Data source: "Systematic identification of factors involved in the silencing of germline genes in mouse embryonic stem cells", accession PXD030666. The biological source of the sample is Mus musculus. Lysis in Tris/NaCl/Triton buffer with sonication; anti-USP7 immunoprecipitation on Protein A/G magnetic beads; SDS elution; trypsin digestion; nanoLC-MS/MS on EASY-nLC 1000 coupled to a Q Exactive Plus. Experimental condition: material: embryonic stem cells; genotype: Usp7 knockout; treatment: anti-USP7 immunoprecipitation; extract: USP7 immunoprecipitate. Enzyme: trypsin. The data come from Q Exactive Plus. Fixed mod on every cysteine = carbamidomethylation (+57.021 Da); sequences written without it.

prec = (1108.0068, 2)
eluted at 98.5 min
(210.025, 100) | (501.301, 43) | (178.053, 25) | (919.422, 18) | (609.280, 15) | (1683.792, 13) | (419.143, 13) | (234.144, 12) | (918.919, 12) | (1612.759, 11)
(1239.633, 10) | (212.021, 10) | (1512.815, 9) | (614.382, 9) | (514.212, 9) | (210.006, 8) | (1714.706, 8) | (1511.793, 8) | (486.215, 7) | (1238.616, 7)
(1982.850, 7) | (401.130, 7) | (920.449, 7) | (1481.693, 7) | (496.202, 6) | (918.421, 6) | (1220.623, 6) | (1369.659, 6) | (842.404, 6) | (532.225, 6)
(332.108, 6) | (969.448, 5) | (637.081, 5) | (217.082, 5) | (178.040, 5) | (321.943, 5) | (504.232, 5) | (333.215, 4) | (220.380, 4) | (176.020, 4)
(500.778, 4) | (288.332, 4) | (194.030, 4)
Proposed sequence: SEDSLADQMEPTCHLPAVSK (confidence 99%)
Chemical formula: C91H147N25O35S2
Precursor error: +2.6 ppm
Share of listed intensity explained: 40%
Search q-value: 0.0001
Source protein: Signal-induced proliferation-associated 1-like protein 1 (Sipa1l1, Q8C0T5)
Organism: Mus musculus
Precursor neutral mass: 2213.999 Da
Order not shown by the fragments: S1-E2, D7-Q8, E10-H14, P16-A17, S19-K20
Peak assignments: {"217.082": "b2", "234.144": "y2", "332.108": "b3", "333.215": "y3", "401.130": "b4-H2O", "419.143": "b4", "501.301": "y5", "504.232": "a5", "514.212": "b5-H2O", "532.225": "b5", "609.280": "int. PTCHL", "614.382": "y6", "842.404": "y15++", "1220.623": "y11-H2O", "1238.616": "y11", "1369.659": "y12", "1612.759": "y14", "1683.792": "y15", "1714.706": "b15"}